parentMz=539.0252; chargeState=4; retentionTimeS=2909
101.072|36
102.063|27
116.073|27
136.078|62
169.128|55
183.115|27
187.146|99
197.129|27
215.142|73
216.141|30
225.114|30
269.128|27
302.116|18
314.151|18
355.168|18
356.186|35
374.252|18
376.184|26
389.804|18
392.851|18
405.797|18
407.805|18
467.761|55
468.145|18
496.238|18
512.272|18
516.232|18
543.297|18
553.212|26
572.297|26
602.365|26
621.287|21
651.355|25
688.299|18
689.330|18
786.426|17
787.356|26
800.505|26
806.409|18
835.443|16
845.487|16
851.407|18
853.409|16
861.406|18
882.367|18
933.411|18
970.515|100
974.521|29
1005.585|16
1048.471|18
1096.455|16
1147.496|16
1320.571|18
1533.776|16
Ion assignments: y3 at 374.252, y5 at 602.365, y9 at 1048.471, y13 at 1533.776, b2 at 215.142, y9-NH3^2 at 516.232, b2-H2O at 197.129, a2 at 187.146, Y immonium at 136.078
Call: TLEIYSERLSDEDVEKAR
ID confidence: high
Molecular formula: C91H149N25O35 | Precursor error: +3.2 ppm | Share of listed intensity explained: 24% | Cleavages seen: 5 of 17 | Source protein: Protein-export membrane protein SecF (secF, Q79VF7) | Taxon: Corynebacterium glutamicum | Residues the ladder does not order: T1-L2, E3-Y5, S6-L9, S10-D13, V14-E15, K16-R18

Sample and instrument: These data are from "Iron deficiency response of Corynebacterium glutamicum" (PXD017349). The sample was prepared from Corynebacterium glutamicum ATCC 13032. The sample: strain: ATCC 13032; genotype: wild type; material: cells; medium: glucose minimal medium; time: late exponential phase; treatment: regular iron; dose: 36 µM iron. Protein cleavage by trypsin. Run on TripleTOF 6600.